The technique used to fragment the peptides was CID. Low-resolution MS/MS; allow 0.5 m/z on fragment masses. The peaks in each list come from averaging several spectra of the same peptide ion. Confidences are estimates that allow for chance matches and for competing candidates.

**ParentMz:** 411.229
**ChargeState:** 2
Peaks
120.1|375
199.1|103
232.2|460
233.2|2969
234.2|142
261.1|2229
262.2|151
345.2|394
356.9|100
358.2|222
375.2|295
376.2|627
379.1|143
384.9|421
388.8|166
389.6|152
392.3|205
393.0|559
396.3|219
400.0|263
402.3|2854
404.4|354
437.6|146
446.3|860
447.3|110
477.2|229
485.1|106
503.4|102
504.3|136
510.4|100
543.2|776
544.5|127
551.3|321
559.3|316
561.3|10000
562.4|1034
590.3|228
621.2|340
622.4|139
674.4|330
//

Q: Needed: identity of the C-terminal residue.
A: Arginine, written R.

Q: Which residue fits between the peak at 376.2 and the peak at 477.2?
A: Gap of 101.0 observed, consistent with residue mass 101.0 for threonine (T).

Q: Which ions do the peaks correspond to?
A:
m/z 561.3: y5
m/z 233.2: a2
m/z 402.3: precursor-H2O++
m/z 261.1: b2
m/z 562.4: y5 13C
m/z 446.3: y4
m/z 543.2: y5-H2O
m/z 376.2: b3
m/z 232.2: y2
m/z 345.2: y3
m/z 674.4: y6
m/z 477.2: b4
m/z 590.3: b5
m/z 358.2: b3-H2O
m/z 447.3: y4 13C

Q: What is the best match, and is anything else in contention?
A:
#1 FLDTLGR (99%)

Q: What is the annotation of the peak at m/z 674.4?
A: The peak at m/z 674.4 is assigned to y6, which represents the last 6 residues (LDTLGR), charge 1+.

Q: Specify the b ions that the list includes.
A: b2, b3, b4 and b5.